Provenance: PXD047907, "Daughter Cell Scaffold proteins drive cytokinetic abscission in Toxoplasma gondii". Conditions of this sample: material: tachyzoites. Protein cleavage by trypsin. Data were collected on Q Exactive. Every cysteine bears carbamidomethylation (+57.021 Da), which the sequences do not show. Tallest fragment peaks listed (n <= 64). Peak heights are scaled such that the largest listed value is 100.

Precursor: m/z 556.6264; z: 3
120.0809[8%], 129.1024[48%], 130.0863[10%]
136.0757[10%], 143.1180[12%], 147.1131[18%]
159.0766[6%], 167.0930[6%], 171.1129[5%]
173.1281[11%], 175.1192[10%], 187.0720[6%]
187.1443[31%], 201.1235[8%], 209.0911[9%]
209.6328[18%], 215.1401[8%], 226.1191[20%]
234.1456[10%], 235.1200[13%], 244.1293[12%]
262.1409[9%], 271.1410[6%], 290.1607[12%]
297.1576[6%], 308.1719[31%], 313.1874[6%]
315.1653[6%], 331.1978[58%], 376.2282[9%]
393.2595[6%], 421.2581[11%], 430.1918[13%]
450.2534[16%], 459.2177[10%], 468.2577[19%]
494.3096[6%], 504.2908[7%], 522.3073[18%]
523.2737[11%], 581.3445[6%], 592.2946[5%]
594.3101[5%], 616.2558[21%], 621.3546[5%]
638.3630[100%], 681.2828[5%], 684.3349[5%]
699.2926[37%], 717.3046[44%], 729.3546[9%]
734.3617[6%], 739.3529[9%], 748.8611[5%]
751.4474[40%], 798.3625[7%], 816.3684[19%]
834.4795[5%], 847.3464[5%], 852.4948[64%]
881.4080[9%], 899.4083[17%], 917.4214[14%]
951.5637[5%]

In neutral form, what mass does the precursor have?
(m/z − 1.00728) × 3 = 1666.857 Da.

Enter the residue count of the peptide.
Length: 16 residues.

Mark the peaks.
y(1)-H2O = 129.1024; y(1)-NH3 = 130.0863; int IG-CO = 143.1180; y(1) = 147.1131; int AN[Deamidated]-CO = 159.0766; int IG = 171.1129; int TV-CO = 173.1281; int AN[Deamidated] = 187.0720; int TI-CO = 187.1443; int TV = 201.1235; int TI = 215.1401; b(2)-H2O = 226.1191; y(2) = 234.1456; int HP = 235.1200; b(2) = 244.1293; b(3)-H2O = 297.1576; int GIH = 308.1719; y(3)-H2O = 313.1874; b(3) = 315.1653; y(3) = 331.1978; y(7)^2 = 376.2282; int IGIH = 421.2581; b(4) = 430.1918; b(9)^2 = 459.2177; y(4) = 468.2577; y(5) = 581.3445; b(12)-NH3^2 = 592.2946; b(6) = 616.2558; y(6) = 638.3630; b(7)-H2O = 699.2926; b(7) = 717.3046; y(7) = 751.4474; b(8)-H2O = 798.3625; b(8) = 816.3684; y(8)-H2O = 834.4795; y(8) = 852.4948; b(9)-H2O = 899.4083; b(9) = 917.4214; y(9) = 951.5637

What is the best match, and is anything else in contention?
- DKAN[Deamidated]GETVTIGIHPSK	98%